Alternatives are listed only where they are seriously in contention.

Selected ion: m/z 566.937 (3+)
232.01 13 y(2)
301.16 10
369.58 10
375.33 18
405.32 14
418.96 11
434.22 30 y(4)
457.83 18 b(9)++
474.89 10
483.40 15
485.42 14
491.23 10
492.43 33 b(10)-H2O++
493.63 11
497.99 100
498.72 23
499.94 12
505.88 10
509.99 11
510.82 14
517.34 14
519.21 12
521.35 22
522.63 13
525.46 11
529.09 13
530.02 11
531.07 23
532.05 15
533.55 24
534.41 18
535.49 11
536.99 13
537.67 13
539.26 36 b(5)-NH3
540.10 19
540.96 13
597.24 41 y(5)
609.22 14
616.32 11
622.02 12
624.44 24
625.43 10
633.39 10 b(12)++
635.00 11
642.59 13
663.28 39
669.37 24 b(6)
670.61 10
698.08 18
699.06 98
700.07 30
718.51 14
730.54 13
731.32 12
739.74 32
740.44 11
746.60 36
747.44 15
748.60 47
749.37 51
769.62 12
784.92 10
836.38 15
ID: IANEQISASSTYSDGR
Reliability: very likely
Molecular formula: C69H111N21O29
Explained intensity: 16%
Backbone bonds with an ion: 5 of 15
Protein: Neuropilin-2 (NRP2, O60462)
Measured neutral mass: 1697.789 Da
Order not fixed by the main ion series: I1-I6, S7-S9, S10-T11, S13-D14, G15-R16

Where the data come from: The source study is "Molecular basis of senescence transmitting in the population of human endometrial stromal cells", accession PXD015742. Sampled organism(s): Homo sapiens. Sample details: strain: endometrial stromal cells from menstrual blood; material: conditioned medium (secretome); treatment: untreated (young control); medium: serum-free DMEM/F12, 16 h conditioning. Peptides were generated by digestion with trypsin. The instrument used was LTQ Orbitrap Velos. Fragment m/z values are accurate only to about 0.5.